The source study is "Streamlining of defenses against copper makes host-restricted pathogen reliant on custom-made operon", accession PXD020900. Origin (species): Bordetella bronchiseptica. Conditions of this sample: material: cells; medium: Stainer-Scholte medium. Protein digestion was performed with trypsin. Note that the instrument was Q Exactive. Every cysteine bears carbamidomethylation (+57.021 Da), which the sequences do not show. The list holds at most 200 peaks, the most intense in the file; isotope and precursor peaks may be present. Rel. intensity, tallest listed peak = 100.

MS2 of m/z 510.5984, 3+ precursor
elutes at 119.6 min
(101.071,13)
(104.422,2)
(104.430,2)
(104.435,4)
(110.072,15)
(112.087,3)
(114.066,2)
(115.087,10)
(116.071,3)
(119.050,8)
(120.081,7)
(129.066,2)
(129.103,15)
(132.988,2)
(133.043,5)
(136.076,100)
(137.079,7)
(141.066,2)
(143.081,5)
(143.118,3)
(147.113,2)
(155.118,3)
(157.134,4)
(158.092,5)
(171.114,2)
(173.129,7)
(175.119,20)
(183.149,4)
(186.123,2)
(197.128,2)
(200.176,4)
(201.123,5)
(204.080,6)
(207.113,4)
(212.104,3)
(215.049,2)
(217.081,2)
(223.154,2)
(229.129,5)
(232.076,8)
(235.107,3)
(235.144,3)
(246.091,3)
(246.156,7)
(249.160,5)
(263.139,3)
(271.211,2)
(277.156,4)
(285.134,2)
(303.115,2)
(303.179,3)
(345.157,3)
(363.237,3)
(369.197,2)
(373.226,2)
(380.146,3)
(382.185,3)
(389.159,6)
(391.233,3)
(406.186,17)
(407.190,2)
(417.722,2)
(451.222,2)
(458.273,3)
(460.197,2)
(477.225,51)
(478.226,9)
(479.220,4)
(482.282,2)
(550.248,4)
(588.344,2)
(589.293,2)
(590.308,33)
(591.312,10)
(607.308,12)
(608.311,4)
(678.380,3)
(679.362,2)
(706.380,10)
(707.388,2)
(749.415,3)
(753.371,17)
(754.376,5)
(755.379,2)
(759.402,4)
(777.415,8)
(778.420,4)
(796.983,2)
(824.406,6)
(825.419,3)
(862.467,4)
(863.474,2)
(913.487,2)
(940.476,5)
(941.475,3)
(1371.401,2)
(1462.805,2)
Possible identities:
  KVYTDVAYLACAR, probability 0.99
Formula: C68H108N18O20S | Error: +1.7 ppm | Protein's organism: Bordetella bronchiseptica | Observed mass: 1528.773 Da | Residues the ladder does not order: K1-Y3, T4-D5
Peak labels:
- 112.087: imm. R-NH3
- 133.043: imm. C(cam)
- 136.076: imm. Y
- 137.079: imm. Y isotope
- 143.118: internal-VA-CO
- 158.092: y1-NH3+
- 171.114: internal-VA
- 175.119: y1+
- 200.176: a2+
- 204.080: internal-AC-CO
- 207.113: internal-AY-CO
- 217.081: internal-TD
- 229.129: y2-NH3+
- 232.076: internal-AC
- 235.107: internal-AY
- 235.144: internal-VY-CO
- 246.156: y2+
- 249.160: internal-YL-CO
- 263.139: internal-VY
- 277.156: internal-YL
- 303.115: internal-ACA
- 345.157: internal-LAC
- 363.237: a3+
- 373.226: b3-H2O+
- 380.146: internal-YTD
- 389.159: y3-NH3+
- 391.233: b3+
- 406.186: y3+
- 407.190: y3+ isotope
- 460.197: y4-NH3+
- 477.225: y4+
- 478.226: y4+ isotope
- 589.293: b5-H2O+
- 590.308: y5+
- 591.312: y5+ isotope
- 607.308: b5+
- 608.311: b5+ isotope
- 678.380: a6+
- 706.380: b6+
- 707.388: b6+ isotope
- 749.415: a7+
- 753.371: y6+
- 754.376: y6+ isotope
- 755.379: y6+ 2nd isotope
- 759.402: b7-H2O+
- 777.415: b7+
- 778.420: b7+ isotope
- 824.406: y7+
- 940.476: b8+
- 941.475: b8+ isotope